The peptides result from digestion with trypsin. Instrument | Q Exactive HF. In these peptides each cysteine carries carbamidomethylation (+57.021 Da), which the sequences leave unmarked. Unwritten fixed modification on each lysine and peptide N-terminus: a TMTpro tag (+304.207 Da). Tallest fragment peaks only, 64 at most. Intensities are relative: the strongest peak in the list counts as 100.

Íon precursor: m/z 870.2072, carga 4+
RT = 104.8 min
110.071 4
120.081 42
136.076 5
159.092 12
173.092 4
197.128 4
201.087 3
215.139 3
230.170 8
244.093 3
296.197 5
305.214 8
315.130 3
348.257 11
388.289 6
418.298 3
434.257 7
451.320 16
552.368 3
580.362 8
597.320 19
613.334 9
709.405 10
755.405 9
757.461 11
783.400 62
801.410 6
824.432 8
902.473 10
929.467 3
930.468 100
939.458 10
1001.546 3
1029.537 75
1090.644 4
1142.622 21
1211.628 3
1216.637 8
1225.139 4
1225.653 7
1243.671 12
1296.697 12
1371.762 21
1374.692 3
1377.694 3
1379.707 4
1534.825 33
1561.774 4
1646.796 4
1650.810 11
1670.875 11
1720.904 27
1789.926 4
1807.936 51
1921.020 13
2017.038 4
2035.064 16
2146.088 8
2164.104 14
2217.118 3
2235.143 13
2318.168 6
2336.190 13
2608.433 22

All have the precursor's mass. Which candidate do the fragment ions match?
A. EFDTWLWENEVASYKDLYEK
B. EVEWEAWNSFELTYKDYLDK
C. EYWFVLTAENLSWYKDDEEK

The answer is C.

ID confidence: secure
Peaks accounted for:
b4: 930.468
b5: 1029.537
b3: 783.400
y9: 1807.936
imm(F): 120.081
y7: 1534.825
y8: 1720.904
b6: 1142.622
y6: 1371.762
b2: 597.320
y1: 451.320
y11: 2035.064
y12: 2164.104
y14: 2336.190
y10: 1921.020
y13: 2235.143
b8-H2O: 1296.697
b7: 1243.671
imm(W): 159.092
b11: 1670.875
y5: 939.458
y3: 709.405
a4: 902.473
a3: 755.405
y2: 580.362
y4: 824.432
y12-H2O: 2146.088
y15-NH3 2+: 1216.637
tag ion: 305.214
b1: 434.257
b7-H2O: 1225.653
y14-H2O: 2318.168
imm(Y): 136.076
y9-H2O: 1789.926
int TA: 173.092
y11-H2O: 2017.038
int LT-H2O: 197.128
y15 2+: 1225.139
y13-H2O: 2217.118
int AE: 201.087
a5: 1001.546
int AEN: 315.130
int LT: 215.139
int EN: 244.093